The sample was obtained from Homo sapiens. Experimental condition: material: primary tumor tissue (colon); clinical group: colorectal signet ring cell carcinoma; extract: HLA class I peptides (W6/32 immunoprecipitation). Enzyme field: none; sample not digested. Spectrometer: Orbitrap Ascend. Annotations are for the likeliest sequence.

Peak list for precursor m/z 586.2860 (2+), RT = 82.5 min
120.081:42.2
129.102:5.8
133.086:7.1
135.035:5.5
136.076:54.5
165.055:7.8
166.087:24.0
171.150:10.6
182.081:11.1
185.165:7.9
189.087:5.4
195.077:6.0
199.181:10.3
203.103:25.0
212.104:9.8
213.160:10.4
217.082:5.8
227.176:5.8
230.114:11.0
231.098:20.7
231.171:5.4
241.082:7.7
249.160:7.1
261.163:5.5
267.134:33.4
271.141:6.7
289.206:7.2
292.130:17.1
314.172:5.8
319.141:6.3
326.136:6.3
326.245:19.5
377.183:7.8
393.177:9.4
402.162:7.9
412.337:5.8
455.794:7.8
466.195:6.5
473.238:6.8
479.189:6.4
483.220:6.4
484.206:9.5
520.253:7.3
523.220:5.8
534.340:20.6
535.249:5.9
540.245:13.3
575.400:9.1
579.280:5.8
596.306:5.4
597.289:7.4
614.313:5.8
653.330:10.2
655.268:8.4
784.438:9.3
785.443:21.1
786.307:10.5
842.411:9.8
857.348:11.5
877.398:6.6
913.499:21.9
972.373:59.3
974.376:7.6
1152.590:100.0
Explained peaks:
166.087: y_1 +F
267.134: y_2 +T
231.098: b_2 +TE
402.162: b_4 +NG
614.313: b_6 +VI
377.183: y_3-H2O
540.245: y_4-H2O
653.330: y_5-H2O
483.220: b_5-H2O
484.206: b_5-NH3
596.306: b_6-H2O
597.289: b_6-NH3
203.103: a_2
271.141: int NGV
393.177: int YQT
120.081: immonium F
136.076: immonium Y
Best candidate: TENGVIYQTF
Match probability: 99%
Modifications: none
Mass error: +1.5 ppm
Share of listed intensity explained: 34%
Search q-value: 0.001
Source protein: Intelectin-1 (ITLN1, Q8WWA0)
Protein positions: 60-69